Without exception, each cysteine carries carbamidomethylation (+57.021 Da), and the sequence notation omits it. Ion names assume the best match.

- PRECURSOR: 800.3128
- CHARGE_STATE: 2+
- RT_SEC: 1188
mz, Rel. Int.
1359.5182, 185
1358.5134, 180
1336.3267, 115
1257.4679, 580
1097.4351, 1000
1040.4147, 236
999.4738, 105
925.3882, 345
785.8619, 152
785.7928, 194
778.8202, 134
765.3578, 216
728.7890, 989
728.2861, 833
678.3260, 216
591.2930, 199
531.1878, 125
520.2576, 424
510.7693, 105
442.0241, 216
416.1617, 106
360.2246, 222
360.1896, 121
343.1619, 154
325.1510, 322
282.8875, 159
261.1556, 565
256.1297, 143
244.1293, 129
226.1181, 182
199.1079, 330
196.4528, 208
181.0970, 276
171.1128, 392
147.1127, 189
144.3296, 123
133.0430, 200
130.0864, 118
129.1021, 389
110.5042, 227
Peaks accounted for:
- y1, 147.1127
- y2, 261.1556
- y3, 360.2246
- y4, 520.2576
- y5, 591.2930
- y6, 678.3260
- y7, 765.3578
- y8, 925.3882
- y9, 1040.4147
- y10, 1097.4351
- y11, 1257.4679
- y12, 1358.5134
- y13++, 728.2861
- b4, 343.1619
- y1-H2O, 129.1021
- y1-NH3, 130.0864
- y2-NH3, 244.1293
- b4-H2O, 325.1510
- internal-PT-CO, 171.1128
- internal-PT-H2O, 181.0970
- internal-PT, 199.1079
- internal-GPT, 256.1297
- internal-GPTC, 416.1617
- internal-PTCGD, 531.1878
- immonium C(cam), 133.0430
- y13++ M+1, 728.7890
- y12 M+1, 1359.5182
Candidates, best first:
1. SGPTCGDCSSACVNK [99%]
Modifications: only the fixed ones | Chemical formula: C59H98N20O26S3 | Precursor error: -0.8 ppm | Share of listed intensity explained: 82% | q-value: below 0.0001 | Source protein: Cysteine rich secretory protein 3 (CRISP3, A0A671VSM2) | Taxon: Sparus aurata | Precursor neutral mass: 1598.611 Da | Order not fixed by the main ion series: S1-G2

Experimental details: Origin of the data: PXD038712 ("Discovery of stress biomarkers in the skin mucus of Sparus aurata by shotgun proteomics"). Organism(s): Sparus aurata. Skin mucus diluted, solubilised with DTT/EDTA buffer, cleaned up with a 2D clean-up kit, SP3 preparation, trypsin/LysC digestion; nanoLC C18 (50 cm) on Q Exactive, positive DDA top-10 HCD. The sample: material: skin mucus; treatment: hypoxia. Digestion protease: trypsin. Instrument: Q Exactive.